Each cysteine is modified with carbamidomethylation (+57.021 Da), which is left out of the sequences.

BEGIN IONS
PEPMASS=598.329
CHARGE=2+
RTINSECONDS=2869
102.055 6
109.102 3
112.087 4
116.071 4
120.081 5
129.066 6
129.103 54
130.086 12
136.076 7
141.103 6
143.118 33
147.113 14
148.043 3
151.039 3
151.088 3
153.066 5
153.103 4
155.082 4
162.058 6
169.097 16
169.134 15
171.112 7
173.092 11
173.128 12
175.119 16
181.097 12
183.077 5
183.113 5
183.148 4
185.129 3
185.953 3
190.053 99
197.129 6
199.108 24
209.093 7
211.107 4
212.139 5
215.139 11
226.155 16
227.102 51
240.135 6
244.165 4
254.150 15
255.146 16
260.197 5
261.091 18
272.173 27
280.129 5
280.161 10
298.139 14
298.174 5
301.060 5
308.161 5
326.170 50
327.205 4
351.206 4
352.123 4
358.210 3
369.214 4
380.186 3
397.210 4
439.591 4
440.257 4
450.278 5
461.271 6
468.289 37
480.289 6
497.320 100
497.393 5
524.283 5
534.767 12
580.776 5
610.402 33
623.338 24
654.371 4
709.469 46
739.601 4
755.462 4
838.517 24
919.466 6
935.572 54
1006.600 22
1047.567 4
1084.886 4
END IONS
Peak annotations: 175.119 [y1 +R], 272.173 [y2 +P], 497.320 [y4 +PK], 610.402 [y5 +L], 709.469 [y6 +V], 838.517 [y7 +E], 935.572 [y8 +P], 468.289 [y8^2], 1006.600 [y9 +A], 190.053 [b1 +(ac)-M(ox)], 261.091 [b2 +A], 255.146 [y2-NH3], 480.289 [y4-NH3], 162.058 [a1], 141.103 [internal AP-CO], 169.097 [internal AP], 199.108 [internal PE-CO], 209.093 [internal PE-H2O], 226.155 [internal PK], 227.102 [internal PE], 280.129 [internal APE-H2O], 298.139 [internal APE], 308.161 [internal PEV-H2O], 326.170 [internal PEV], 397.210 [internal APEV], 102.055 [imm(E)], 112.087 [imm(R-NH3)]
Match: (ac)-M(ox)APEVLPKPR
How sure: 0.99
PTMs: acetylation on the N-terminus and oxidation on M1 | Cleavages seen: 8 of 9 | Protein match: Cytochrome c oxidase subunit 6C (COX6C, P09669) | Taxon: Homo sapiens | Residues whose order the peaks leave open: P7-K8

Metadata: Organism of origin: Homo sapiens. Conditions of this sample: material: primary macrophages; treatment: influenza A virus infection (H3N2 Udorn); time: 6 h; extract: phosphopeptide enrichment (iron affinity); method: Q Exactive positive DDA top10 HCD, 110 min gradient. The peptides result from digestion with trypsin. Ions fragmented via HCD.